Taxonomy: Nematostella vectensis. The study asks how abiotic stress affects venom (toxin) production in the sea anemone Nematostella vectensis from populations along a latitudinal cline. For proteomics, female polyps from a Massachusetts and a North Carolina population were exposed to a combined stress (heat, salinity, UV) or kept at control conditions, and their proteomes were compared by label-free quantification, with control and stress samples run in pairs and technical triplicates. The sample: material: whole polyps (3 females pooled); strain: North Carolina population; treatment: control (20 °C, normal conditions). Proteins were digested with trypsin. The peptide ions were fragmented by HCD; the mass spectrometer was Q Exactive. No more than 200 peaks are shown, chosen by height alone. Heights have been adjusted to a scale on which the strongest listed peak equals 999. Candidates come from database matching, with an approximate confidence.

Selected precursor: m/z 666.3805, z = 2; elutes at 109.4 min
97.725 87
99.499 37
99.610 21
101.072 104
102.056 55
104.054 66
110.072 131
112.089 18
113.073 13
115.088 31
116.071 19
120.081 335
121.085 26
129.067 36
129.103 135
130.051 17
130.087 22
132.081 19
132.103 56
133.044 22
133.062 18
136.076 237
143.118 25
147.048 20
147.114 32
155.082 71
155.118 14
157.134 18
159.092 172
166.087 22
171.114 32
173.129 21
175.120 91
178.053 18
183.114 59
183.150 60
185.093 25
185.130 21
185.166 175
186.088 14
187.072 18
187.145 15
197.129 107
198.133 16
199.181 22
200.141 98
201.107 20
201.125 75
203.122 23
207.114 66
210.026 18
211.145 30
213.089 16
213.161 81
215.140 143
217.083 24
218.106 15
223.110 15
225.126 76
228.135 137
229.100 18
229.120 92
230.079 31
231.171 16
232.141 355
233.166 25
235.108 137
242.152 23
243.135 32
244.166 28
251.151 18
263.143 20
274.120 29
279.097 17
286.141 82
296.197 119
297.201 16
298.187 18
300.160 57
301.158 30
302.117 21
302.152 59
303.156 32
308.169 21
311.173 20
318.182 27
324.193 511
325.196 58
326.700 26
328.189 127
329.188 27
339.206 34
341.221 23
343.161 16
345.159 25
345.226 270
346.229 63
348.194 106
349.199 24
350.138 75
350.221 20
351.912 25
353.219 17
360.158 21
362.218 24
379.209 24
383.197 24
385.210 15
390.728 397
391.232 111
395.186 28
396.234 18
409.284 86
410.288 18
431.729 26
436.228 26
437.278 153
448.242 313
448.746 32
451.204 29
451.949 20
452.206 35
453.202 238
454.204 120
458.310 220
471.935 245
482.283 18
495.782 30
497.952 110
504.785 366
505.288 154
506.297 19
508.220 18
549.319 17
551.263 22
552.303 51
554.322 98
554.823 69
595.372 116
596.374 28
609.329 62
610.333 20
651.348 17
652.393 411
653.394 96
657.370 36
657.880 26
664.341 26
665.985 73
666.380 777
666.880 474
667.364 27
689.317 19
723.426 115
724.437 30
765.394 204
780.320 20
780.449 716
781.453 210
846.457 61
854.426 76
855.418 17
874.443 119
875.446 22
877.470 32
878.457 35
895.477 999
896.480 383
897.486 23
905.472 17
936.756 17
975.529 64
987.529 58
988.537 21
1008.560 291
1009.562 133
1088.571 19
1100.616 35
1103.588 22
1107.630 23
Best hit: [Gln->pyro-Glu]-QIVIDGAGHLLGR
Estimated probability: 0.99
Precursor mass error: +8.0 ppm; Matched intensity: 66%; Backbone bonds with an ion: 11 of 12; Species: Nematostella vectensis; Stretches of unproven order: Q1-I2
Annotated peaks: 175.120 -> y(1) | 232.141 -> y(2) | 345.226 -> y(3) | 458.310 -> y(4) | 595.372 -> y(5) | 652.393 -> y(6) | 326.700 -> y(6)++ | 723.426 -> y(7) | 362.218 -> y(7)++ | 780.449 -> y(8) | 390.728 -> y(8)++ | 895.477 -> y(9) | 448.242 -> y(9)++ | 1008.560 -> y(10) | 504.785 -> y(10)++ | 1107.630 -> y(11) | 554.322 -> y(11)++ | 225.126 -> b(2) | 324.193 -> b(3) | 437.278 -> b(4) | 552.303 -> b(5) | 609.329 -> b(6) | 874.443 -> b(9) | 987.529 -> b(10) | 1100.616 -> b(11) | 318.182 -> y(6)-NH3++ | 877.470 -> y(9)-H2O | 878.457 -> y(9)-NH3 | 495.782 -> y(10)-H2O++ | 207.114 -> b(2)-H2O | 197.129 -> a(2) | 296.197 -> a(3) | 409.284 -> a(4) | 657.370 -> p-H2O++ | 666.380 -> p++ | 129.067 -> int GA | 143.118 -> int LG-CO | 171.114 -> int LG | 185.166 -> int IV-CO | 186.088 -> int GAG | 201.125 -> int ID-CO | 213.161 -> int IV | 229.120 -> int ID | 251.151 -> int HL | 286.141 -> int IDG | 328.189 -> int VID | 379.209 -> int AGHL | 385.210 -> int VIDG | 101.072 -> immonium Q | 110.072 -> immonium H | 198.133 -> a(2) 13C | 297.201 -> a(3) 13C | 325.196 -> b(3) 13C | 329.188 -> int VID 13C | 346.229 -> y(3) 13C | 391.232 -> y(8)++ 13C | 410.288 -> a(4) 13C | 448.746 -> y(9)++ 13C | 505.288 -> y(10)++ 13C | 554.823 -> y(11)++ 13C | 596.374 -> y(5) 13C | 610.333 -> b(6) 13C | 653.394 -> y(6) 13C | 666.880 -> p++ 13C | 781.453 -> y(8) 13C | 875.446 -> b(9) 13C | 896.480 -> y(9) 13C | 897.486 -> y(9) 13C2 | 988.537 -> b(10) 13C | 1009.562 -> y(10) 13C